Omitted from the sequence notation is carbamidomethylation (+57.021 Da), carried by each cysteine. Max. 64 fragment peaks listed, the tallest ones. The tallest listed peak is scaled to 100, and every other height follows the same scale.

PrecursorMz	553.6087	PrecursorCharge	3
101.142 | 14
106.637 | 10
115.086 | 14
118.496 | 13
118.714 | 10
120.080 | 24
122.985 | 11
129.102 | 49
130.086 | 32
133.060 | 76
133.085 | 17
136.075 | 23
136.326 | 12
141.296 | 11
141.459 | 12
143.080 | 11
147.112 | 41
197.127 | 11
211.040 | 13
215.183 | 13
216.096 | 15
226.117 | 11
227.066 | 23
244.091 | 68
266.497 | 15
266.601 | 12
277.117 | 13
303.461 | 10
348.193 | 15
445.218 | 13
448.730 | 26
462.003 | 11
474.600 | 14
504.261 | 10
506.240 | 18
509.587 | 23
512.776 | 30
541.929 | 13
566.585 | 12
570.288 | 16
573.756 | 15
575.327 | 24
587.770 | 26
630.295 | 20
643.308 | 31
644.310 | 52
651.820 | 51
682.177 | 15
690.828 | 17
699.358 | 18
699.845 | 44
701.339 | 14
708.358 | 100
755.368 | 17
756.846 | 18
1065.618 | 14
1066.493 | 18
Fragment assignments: y11²⁺ at 708.358, b2 at 244.091, y10²⁺ at 651.820, y1-H2O at 129.102, y11-NH3²⁺ at 699.845, y1 at 147.112, y1-NH3 at 130.086, y10-NH3²⁺ at 643.308, immonium F at 120.080, b2-NH3 at 227.066, immonium Y at 136.075, y11-H2O²⁺ at 699.358, y9²⁺ at 570.288, a2 at 216.096
Leading candidate: DQIYDIFQLLPQK with a calcium ion in place of two protons (+37.947 Da); the site is not settled
Certainty: very weak

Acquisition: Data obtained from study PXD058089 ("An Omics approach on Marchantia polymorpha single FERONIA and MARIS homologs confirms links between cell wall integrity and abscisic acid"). The analysed material came from Marchantia polymorpha. Sample conditions: run type: fraction series; material: thallus with rhizoids; pooled conditions: Tak-1, Tak-2, Mpfer-1, Mpmri-1; extract: strong cation exchange fractionation; fraction: SCX fraction 6. Proteolysis was carried out with trypsin. Instrument: Q Exactive Plus; fragmentation: HCD.